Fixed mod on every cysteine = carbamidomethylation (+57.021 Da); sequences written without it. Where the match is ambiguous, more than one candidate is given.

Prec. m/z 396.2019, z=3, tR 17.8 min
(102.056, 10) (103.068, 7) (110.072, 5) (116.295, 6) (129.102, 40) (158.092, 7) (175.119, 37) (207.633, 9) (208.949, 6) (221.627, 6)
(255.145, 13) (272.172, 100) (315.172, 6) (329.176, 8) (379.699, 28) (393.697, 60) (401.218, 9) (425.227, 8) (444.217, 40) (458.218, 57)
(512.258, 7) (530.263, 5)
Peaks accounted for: 175.119 y(1)+ +R, 272.172 y(2)+ +P, 401.218 y(3)+ +E, 530.263 y(4)+ +E, 221.627 b(3)++ +RRE, 329.176 b(5)++ +SQ, 393.697 b(6)++ +E, 458.218 b(7)++ +E, 158.092 y(1)-NH3+, 255.145 y(2)-NH3+, 425.227 b(3)-NH3+, 512.258 b(4)-NH3+, 102.056 immonium E
Proposed sequence: RRESQEEPR, very high
PTMs: none; Chemical formula: C46H79N19O18; Theoretical neutral mass: 1185.5850 Da; Backbone bonds with an ion: 5 of 8; Protein: Epidermal growth factor receptor kinase substrate 8-like protein 2 (EPS8L2, Q9H6S3); Neutral mass: 1185.584 Da

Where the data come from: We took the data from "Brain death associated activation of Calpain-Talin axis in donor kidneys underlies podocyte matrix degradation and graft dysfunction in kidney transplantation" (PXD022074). The sample under study is from Homo sapiens. Conditions of this sample: run type: fraction series; material: kidney cortex biopsy, pooled; fraction: gel slice 08. Enzyme used for proteolysis: trypsin. Spectra were acquired on Q Exactive HF.